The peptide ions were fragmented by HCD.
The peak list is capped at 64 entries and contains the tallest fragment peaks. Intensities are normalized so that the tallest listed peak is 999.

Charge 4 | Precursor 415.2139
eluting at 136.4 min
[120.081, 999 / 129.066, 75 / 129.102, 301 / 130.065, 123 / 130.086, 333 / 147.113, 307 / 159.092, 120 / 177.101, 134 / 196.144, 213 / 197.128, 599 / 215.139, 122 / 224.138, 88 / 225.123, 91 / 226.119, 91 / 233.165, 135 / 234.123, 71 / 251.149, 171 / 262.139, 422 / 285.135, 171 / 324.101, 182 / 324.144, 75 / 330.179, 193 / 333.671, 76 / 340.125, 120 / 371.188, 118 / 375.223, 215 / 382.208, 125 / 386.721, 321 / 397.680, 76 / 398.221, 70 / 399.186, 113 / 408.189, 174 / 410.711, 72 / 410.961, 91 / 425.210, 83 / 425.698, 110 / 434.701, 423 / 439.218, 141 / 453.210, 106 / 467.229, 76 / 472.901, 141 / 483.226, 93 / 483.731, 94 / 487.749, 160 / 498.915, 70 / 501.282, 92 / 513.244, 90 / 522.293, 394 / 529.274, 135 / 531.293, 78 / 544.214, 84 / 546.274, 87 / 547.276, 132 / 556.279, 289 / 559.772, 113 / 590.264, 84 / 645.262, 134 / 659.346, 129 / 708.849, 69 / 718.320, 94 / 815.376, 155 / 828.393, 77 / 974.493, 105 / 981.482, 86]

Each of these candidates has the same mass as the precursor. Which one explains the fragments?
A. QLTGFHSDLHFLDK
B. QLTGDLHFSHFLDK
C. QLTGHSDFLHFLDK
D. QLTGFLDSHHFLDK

The answer is A, QLTGFHSDLHFLDK. Counting the matched b and y ions gives 14 for A, 9 for B, 10 for C and 11 for D.

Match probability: 99%
Fragment annotation: 120.081 [Imm-F]; 129.102 [y1-H2O]; 130.086 [y1-NH3]; 147.113 [y1]; 197.128 [internal-LT-H2O]; 215.139 [internal-LT]; 224.138 [b2-H2O]; 225.123 [b2-NH3]; 251.149 [internal-LH]; 262.139 [y2]; 285.135 [internal-FH]; 330.179 [y5 2+]; 333.671 [b6-H2O 2+]; 340.125 [internal-HSD]; 371.188 [y9 3+]; 375.223 [y3]; 382.208 [b4-H2O]; 386.721 [y6 2+]; 398.221 [internal-LHF]; 410.711 [precursor-H2O 4+]; 410.961 [precursor-H2O 4+ M+1]; 434.701 [b8-H2O 2+]; 439.218 [y11 3+]; 453.210 [internal-HSDL]; 472.901 [y12 3+]; 487.749 [y8 2+]; 513.244 [internal-DLHF]; 522.293 [y4]; 529.274 [b5-H2O]; 547.276 [y9-H2O 2+]; 556.279 [y9 2+]; 559.772 [b10-H2O 2+]; 659.346 [y5]; 708.849 [y12 2+]; 974.493 [y8]; 981.482 [b9-H2O]